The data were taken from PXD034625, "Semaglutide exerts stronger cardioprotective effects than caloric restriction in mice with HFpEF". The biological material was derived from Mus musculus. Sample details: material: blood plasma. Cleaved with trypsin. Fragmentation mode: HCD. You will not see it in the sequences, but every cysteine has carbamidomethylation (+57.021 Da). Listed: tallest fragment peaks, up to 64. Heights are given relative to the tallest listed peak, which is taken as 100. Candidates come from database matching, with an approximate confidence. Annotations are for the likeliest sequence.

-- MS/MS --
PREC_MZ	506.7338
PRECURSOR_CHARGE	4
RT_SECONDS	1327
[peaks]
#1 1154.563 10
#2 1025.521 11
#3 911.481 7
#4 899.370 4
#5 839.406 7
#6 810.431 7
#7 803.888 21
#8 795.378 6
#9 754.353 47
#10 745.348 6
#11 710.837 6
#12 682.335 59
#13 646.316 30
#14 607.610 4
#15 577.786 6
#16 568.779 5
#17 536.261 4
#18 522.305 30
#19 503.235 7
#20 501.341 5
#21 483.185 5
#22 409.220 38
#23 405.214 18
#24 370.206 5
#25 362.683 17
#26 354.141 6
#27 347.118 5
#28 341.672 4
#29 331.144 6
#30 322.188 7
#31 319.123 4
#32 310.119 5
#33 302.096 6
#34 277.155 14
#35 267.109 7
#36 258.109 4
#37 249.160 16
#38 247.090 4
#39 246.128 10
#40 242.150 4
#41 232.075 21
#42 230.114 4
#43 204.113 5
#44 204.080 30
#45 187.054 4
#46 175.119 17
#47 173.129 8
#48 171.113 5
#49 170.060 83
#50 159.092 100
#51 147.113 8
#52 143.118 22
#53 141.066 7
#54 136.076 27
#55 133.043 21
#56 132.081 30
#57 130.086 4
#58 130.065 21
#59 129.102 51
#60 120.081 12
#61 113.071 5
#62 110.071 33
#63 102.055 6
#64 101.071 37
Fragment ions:
y1+ +R	175.12
y2+ +F	322.19
y3+ +S	409.22
y4+ +I	522.31
y5+ +C	682.34
y5++	341.67
y6+ +K	810.43
y7+ +T	911.48
y8+ +N	1025.52
y9+ +E	1154.56
y9++	577.79
y10++ +H	646.32
y11++ +E	710.84
y12++ +S	754.35
y12+++	503.24
y13++ +V	803.89
y13+++	536.26
y14++ +A	839.41
b2+ +WC	347.12
y9-H2O++	568.78
y12-H2O++	745.35
y13-NH3++	795.38
a2+	319.12
AV-CO internal	143.12
AV internal	171.11
CA-CO internal	204.08
CA internal	232.08
EH internal	267.11
CAV internal	331.14
SEH internal	354.14
SEHE internal	483.19
Imm-E	102.06
Imm-H	110.07
Imm-F	120.08
Imm-C(cam)	133.04
Imm-W	159.09
Hits:
#1 WCAVSEHENTKCISFR	0.99
Formula: C86H130N26O27S2 | Precursor error: +1.0 ppm | Intensity explained: 60% | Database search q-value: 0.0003 | Neutral mass: 2022.906 Da | Order not shown by the fragments: W1-C2